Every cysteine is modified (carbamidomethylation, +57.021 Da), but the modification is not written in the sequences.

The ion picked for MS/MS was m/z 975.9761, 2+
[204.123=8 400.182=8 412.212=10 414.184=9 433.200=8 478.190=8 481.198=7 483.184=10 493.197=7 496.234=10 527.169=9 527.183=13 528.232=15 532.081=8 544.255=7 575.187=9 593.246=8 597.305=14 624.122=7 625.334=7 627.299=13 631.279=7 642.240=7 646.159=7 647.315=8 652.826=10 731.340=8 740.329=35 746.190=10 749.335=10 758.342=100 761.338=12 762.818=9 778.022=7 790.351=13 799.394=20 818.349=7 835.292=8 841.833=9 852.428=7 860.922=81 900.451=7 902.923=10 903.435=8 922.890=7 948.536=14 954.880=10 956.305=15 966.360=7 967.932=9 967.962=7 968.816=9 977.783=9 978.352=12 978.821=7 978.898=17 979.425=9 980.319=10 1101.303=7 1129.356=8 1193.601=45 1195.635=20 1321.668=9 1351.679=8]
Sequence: VMPSQSQPPVTPSQSQPR 90%
Modified residues: none
Calculated monoisotopic mass: 1949.9629 Da
Bond coverage: 5 of 17
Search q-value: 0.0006
Residues whose order the peaks leave open: V1-M2, P3-S6, P8-V10, P12-R18
Fragment annotation: y7 (799.394), y8 (900.451), y11 (1193.601), y11 2+ (597.305), y12 (1321.668), y16 2+ (860.922), b7 (758.342), y12-NH3 2+ (652.826), b7-H2O (740.329), int(PSQSQ) (528.232)

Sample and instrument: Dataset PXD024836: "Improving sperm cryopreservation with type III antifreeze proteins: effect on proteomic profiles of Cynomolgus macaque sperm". Experimental condition: organism: Macaca fascicularis; material: sperm. Digest: trypsin. Spectrometer: timsTOF Pro.